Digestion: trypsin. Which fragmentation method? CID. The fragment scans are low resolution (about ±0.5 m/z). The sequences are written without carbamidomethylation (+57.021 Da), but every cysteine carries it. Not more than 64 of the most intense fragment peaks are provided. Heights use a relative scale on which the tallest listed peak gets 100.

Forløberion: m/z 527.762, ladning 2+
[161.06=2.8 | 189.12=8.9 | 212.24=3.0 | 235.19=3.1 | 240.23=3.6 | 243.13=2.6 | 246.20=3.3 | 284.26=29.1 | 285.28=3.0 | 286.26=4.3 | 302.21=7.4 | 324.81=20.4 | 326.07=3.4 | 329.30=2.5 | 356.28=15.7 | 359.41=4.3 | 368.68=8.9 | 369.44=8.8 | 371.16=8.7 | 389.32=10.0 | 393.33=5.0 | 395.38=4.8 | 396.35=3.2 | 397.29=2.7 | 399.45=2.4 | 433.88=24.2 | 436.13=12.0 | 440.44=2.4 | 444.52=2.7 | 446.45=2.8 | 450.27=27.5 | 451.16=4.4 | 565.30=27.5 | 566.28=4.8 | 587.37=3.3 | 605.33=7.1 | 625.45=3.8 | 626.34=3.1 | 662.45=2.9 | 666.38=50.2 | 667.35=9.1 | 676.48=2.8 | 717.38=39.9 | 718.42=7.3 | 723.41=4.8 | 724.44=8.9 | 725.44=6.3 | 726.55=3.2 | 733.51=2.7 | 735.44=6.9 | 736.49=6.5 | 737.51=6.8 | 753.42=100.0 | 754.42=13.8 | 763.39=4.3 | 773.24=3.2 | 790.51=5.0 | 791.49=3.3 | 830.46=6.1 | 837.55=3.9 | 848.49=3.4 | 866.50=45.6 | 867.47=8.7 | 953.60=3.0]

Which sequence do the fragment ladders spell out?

Neutral mass 1053.509 Da (precursor m/z 527.762, 2+).

y series, reading in from the C-terminus, initial value water plus a proton (19.018):
y2 246.20: +227.18 = a gap consistent with A + R, or K/Q + V, or L/I + N
y3 393.33: +147.13 = F
y4 450.27: +56.94 = G
y5 565.30: +115.03 = D
y6 666.38: +101.08 = T
y7 753.42: +87.04 = S
y8 866.50: +113.08 = L/I
y9 953.60: +87.10 = S
MH+ - last y ion: 100.92 = T

Here is the b series, read from the N-terminus and starting from a proton (1.007):
b2 189.12: +188.11 = a gap consistent with G + M, or S + T
b3 302.21: +113.09 = L/I
b4 389.32: +87.11 = S
b6 605.33: +216.01 = a gap consistent with D + T, or E + S
b7 662.45: +57.12 = G
Difference between MH+ less water and the last b ion: 374.06 = residues not identified by this step

These singly charged ions give only part of the sequence: TSLSTDGF(227.18 Da). Any L could be I.

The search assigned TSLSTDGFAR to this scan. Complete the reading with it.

227.18 = AR (calculated 227.138)
Its calculated mass is 1053.509 Da, and the precursor gives 1053.509.

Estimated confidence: 0.99
Fragment annotation: y7+ (753.42) | y6+ (666.38) | y8+ (866.50) | b3-H2O+ (284.26) | y5+ (565.30) | y4+ (450.27) | y8++ (433.88) | y6-H2O++ (324.81) | y7+ isotope (754.42) | b4+ (389.32) | y6+ isotope (667.35) | b2+ (189.12) | b4-H2O+ (371.16) | y8+ isotope (867.47) | b3+ (302.21) | b6+ (605.33) | y7-H2O+ (735.44) | y3+ (393.33) | y5+ isotope (566.28) | y4+ isotope (451.16) | y8-H2O+ (848.49) | b6-H2O+ (587.37) | y2+ (246.20) | y9+ (953.60) | b7+ (662.45) | a2+ (161.06)